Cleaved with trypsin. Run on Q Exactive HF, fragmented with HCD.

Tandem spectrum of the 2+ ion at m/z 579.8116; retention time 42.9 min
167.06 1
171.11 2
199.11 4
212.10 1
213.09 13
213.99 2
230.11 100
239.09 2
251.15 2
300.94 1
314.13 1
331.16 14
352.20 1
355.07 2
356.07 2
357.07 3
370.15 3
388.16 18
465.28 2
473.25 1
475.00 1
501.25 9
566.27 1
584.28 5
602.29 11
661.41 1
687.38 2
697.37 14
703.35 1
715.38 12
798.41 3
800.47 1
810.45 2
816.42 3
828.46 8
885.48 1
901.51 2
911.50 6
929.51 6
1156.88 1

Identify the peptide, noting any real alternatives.
SYHITLITPN, firm

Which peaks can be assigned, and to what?
171.11 → internal TP-28
199.11 → internal TP
212.10 → y2-18
213.09 → y2-17
230.11 → y2
251.15 → internal HI
314.13 → y3-17
331.16 → y3
352.20 → internal HIT
370.15 → b3-18
388.16 → b3
465.28 → internal HITL
473.25 → a4
501.25 → b4
584.28 → b5-18
602.29 → b5
687.38 → a6
697.37 → b6-18
715.38 → b6
800.47 → a7
810.45 → b7-18
828.46 → b7
901.51 → a8
911.50 → b8-18
929.51 → b8